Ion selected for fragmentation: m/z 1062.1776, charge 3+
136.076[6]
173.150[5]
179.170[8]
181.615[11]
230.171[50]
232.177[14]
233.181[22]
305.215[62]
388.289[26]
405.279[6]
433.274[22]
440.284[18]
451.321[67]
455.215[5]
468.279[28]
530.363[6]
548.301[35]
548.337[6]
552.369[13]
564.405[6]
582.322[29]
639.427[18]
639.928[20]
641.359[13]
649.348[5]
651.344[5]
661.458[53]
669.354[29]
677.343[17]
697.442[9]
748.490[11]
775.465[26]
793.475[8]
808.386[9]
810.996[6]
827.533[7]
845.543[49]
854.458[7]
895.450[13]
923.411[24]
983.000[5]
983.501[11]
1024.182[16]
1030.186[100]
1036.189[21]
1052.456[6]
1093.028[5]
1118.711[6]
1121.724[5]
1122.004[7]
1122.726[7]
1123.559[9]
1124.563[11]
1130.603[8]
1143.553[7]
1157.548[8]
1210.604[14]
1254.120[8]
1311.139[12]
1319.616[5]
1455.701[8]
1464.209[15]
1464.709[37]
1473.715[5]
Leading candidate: (tmtpro)-QDEMDES(ph)DDDLDDK(tmtpro)PSPIK(tmtpro)
Assignment confidence: 99%
Modified residues: a TMTpro tag on the N-terminus, phosphorylation on S7, a TMTpro tag on K14 and a TMTpro tag on K19
Formula: C112[13C]21H214N25[15N]6O53PS
Theoretical neutral mass: 3183.4988 Da
Mass error: +3.8 ppm
Matched intensity: 38%
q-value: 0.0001
Protein: Arf-GAP with SH3 domain, ANK repeat and PH domain-containing protein 1 (Asap1, Q9QWY8)
Location: 726-744
Protein's organism: Mus musculus
Neutral mass: 3183.511 Da
Marked peaks:
m/z 305.215: intact tag
m/z 405.279: a1
m/z 433.274: b1
m/z 451.321: y1
m/z 548.301: b2
m/z 564.405: y2
m/z 639.427: y6^2+
m/z 639.928: y6^2+ isotope
m/z 649.348: a3
m/z 661.458: y3
m/z 677.343: b3
m/z 748.490: y4
m/z 808.386: b4
m/z 810.996: y9^2+
m/z 827.533: y5-H2O
m/z 845.543: y5
m/z 923.411: b5
m/z 1052.456: b6

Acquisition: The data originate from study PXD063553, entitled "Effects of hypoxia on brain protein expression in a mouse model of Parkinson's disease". The sample material stems from Mus musculus. Conditions of this sample: strain: C57BL/6J; material: substantia nigra; extract: phosphopeptide enrichment (Fe-NTA); method: TMTpro multiplex, Orbitrap LC-MS/MS; mixed conditions: alpha-synuclein monomer or preformed fibril injection, normoxia (21% oxygen) or hypoxia (11% oxygen). Proteolysis was carried out with trypsin. The experiment used HCD for fragmentation.